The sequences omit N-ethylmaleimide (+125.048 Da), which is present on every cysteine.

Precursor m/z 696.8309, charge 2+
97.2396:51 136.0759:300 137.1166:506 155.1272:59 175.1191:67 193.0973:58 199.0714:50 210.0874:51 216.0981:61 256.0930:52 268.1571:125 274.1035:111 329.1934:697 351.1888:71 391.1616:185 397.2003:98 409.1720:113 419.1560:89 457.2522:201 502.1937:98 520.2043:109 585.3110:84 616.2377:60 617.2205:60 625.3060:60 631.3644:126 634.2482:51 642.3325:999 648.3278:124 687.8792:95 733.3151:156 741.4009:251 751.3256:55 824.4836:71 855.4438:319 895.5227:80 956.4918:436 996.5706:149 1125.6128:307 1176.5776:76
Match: ESGYTNVGQQPGR (0.99)
Theoretical neutral mass: 1391.6430 Da
Error: +3.1 ppm
Intensity explained: 65%
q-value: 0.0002
Measured neutral mass: 1391.647 Da
Stretches of unproven order: E1-S2, P11-G12
Marked peaks: 136.08 (imm Y) | 175.12 (y1) | 199.07 (b2-H2O) | 216.10 (internal-TN) | 256.09 (b3-H2O) | 274.10 (b3) | 329.19 (y3) | 409.17 (internal-SGYT) | 419.16 (b4-H2O) | 457.25 (y4) | 520.20 (b5-H2O) | 585.31 (y5) | 625.31 (y6-NH3) | 634.25 (b6-H2O) | 642.33 (y6) | 733.32 (b7-H2O) | 741.40 (y7) | 751.33 (b7) | 855.44 (y8) | 956.49 (y9) | 1176.58 (y11)

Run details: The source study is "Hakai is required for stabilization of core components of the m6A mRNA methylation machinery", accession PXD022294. The sample was prepared from Drosophila melanogaster. Conditions of this sample: strain: S2R+; material: cells; silac mix: Hakai knockdown (heavy) vs lacZ control knockdown (light), forward. Enzymatic digestion was performed using trypsin. The fragmentation method was HCD, and the measurements were made on Q Exactive Plus.